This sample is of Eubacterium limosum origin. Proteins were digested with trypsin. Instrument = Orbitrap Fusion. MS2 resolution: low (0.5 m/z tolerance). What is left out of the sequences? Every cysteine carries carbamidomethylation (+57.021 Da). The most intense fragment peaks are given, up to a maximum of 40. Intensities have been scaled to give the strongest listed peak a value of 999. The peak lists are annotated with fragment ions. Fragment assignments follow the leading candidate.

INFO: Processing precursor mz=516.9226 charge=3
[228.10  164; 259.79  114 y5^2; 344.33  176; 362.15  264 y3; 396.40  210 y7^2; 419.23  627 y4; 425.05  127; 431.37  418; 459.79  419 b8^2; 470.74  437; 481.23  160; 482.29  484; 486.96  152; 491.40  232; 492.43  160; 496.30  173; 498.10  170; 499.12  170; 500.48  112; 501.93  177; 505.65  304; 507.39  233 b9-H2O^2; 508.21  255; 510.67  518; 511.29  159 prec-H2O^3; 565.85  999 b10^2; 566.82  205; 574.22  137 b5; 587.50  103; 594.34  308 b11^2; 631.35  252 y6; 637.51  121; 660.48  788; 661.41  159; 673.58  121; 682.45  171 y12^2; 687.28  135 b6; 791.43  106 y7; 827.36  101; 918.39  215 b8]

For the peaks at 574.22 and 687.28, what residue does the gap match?
Difference 113.06, in line with leucine or isoleucine (L/I) (residue mass 113.08).

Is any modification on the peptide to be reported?
None.

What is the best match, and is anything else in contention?
NAECVLACIVGSQK [99%]

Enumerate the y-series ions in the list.
y3, y4, y5, y6, y7 and y12.

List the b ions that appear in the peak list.
b5, b6, b8, b10 and b11.

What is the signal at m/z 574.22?
m/z 574.22 represents b5, namely the first 5 residues (NAECV), charge 1+.

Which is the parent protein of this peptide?
Sugar-binding transcriptional regulator (B2M23_00930, A0AAC9W1T3), residues 271 to 284.